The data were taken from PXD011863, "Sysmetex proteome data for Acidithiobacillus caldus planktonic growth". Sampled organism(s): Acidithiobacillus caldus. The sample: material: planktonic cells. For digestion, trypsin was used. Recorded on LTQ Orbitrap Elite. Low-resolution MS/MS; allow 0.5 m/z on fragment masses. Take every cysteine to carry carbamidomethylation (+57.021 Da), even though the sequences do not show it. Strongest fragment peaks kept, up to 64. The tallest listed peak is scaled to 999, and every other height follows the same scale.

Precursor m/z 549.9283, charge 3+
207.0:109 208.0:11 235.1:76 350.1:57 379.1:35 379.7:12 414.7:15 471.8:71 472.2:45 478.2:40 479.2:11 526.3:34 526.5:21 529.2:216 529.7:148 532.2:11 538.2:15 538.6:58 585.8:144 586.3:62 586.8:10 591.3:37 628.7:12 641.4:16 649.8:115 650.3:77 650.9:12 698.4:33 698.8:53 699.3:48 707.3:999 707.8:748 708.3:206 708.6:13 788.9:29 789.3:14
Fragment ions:
ion	m/z
a2	207.0
b2	235.1
b3	350.1
y6++	379.1
y8++	471.8
b4	478.2
b4 iso1	479.2
y9++	529.2
y10++	585.8
b5	591.3
y11++	649.8
y12-H2O++	698.4
y12++	707.3
y13++	788.9
Proposed sequence: AYDQIDNAPEERAR
Reliability: 0.99
Mods: none; Formula: C68H106N22O26; Calculated monoisotopic mass: 1646.7649 Da; Precursor error: -1.1 ppm; From protein: Elongation factor Tu (tuf, A0A1E7YQP0); Protein positions: 46-59; Protein's organism: Acidithiobacillus caldus; Observed mass: 1646.763 Da; Residues the ladder does not order: N7-A8, P9-R14